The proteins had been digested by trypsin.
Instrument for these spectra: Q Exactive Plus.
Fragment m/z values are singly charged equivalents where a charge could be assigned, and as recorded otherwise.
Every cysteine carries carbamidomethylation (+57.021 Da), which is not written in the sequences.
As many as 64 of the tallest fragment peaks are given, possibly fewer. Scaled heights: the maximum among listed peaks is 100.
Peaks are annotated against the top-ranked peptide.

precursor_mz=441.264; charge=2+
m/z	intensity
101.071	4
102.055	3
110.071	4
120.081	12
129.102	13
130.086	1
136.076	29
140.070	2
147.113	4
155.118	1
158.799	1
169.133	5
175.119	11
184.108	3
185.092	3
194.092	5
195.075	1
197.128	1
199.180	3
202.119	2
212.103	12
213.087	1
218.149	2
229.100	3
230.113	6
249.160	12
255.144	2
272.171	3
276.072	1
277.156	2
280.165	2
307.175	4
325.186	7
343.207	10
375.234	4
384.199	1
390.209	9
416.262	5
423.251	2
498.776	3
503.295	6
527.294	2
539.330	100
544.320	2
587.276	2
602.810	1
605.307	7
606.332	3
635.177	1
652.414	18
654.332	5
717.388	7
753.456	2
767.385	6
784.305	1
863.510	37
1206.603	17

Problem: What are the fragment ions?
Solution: 539.330 = y5 | 652.414 = y6 | 212.103 = b2-H2O | 175.119 = y1 | 343.207 = y3 | 325.186 = b3-H2O | 230.113 = b2 | 169.133 = PV-CO internal | 101.071 = a1 | 272.171 = y2 | 202.119 = a2 | 255.144 = y2-NH3 | 753.456 = y7 | 213.087 = b2-NH3 | 197.128 = PV internal

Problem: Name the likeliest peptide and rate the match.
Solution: QTLPVAPR [very strong]

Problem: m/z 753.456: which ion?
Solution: m/z 753.456 is labelled y7, which refers to the last 7 residues (TLPVAPR), charge 1+.

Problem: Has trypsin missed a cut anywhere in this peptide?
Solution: Count: 0.

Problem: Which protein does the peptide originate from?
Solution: Zinc finger CCCH domain-containing protein 14 (ZC3H14, Q6PJT7), residues 379 to 386.